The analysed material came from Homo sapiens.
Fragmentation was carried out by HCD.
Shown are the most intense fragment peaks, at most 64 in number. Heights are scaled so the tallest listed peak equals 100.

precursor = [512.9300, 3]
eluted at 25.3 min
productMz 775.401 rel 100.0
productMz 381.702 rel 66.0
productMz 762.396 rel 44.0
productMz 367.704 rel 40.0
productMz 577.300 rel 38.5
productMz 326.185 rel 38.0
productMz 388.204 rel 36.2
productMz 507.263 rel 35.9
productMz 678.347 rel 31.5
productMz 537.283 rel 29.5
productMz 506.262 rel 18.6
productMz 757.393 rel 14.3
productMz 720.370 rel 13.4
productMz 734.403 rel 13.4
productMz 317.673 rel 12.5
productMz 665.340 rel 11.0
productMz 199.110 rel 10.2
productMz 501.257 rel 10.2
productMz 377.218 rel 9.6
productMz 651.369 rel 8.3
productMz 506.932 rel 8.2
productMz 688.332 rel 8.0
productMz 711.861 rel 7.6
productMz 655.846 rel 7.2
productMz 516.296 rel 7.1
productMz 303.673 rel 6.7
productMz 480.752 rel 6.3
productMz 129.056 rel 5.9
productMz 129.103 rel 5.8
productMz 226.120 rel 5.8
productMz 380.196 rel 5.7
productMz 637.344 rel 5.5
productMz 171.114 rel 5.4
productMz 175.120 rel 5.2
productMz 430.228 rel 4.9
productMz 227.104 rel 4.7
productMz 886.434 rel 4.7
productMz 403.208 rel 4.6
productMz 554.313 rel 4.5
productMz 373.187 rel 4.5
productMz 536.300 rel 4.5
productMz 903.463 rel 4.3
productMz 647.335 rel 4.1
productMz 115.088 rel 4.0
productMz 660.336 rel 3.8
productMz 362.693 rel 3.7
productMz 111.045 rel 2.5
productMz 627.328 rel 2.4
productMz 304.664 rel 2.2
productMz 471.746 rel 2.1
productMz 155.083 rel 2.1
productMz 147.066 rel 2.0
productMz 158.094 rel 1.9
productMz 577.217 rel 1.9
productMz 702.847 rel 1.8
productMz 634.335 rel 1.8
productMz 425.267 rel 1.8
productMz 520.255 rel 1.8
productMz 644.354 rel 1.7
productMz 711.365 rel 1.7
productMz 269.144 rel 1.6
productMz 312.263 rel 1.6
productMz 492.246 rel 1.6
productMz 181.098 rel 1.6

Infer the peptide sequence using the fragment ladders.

The neutral mass of the precursor (m/z 512.9300, 3+) is 1535.768 Da.

y series | from C-terminus | start H2O + H+ (19.018):
y1 175.120: +156.102 = R
y3 377.218: +202.098 = tentatively T + T
y4 506.262: +129.044 = E
y5 577.300: +71.038 = A
y6 678.347: +101.047 = T
y7 775.401: +97.054 = P
y8 903.463: +128.062 = Q
Remainder from the last y ion to MH+: 633.31 = residues not identified by this step

The b ions, taken from the N-terminus, build up from a proton (1.007):
b2 227.104: +226.097 = possibly E + P
b? 537.283: +310.179 = residues not identified by this step
b? 634.335: +97.052 = P
b? 762.396: +128.061 = Q

Sequence with mass gaps: [gap 226.097][gap 310.179]PQPTAE[gap 202.098]R.

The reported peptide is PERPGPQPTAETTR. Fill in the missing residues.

226.097 Da is PE, whose residues add up to 226.095.
310.179 Da is RPG, whose residues add up to 310.175.
202.098 Da is TT, whose residues add up to 202.095.
The whole peptide comes to 1535.769 Da, against 1535.768 measured.

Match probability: 0.90
Assignments: [(175.120, "y1 +R"), (377.218, "y3 +TT"), (506.262, "y4 +E"), (577.300, "y5 +A"), (678.347, "y6 +T"), (775.401, "y7 +P"), (388.204, "y7 2+"), (903.463, "y8 +Q"), (655.846, "y12 2+"), (720.370, "y13 2+ +E"), (227.104, "b2 +PE"), (537.283, "b5 +RPG"), (269.144, "b5 2+"), (634.335, "b6 +P"), (317.673, "b6 2+"), (762.396, "b7 +Q"), (381.702, "b7 2+"), (430.228, "b8 2+ +P"), (480.752, "b9 2+ +T"), (158.094, "y1-NH3"), (660.336, "y6-H2O"), (757.393, "y7-H2O"), (886.434, "y8-NH3"), (492.246, "y9-NH3 2+"), (647.335, "y12-NH3 2+"), (711.365, "y13-H2O 2+"), (711.861, "y13-NH3 2+"), (520.255, "b5-NH3"), (373.187, "b7-NH3 2+"), (471.746, "b9-H2O 2+"), (199.110, "a2"), (734.403, "a7"), (506.932, "prec-H2O 3+"), (507.263, "prec-NH3 3+"), (155.083, "internal PG"), (226.120, "internal PQ"), (380.196, "internal PGPQ")]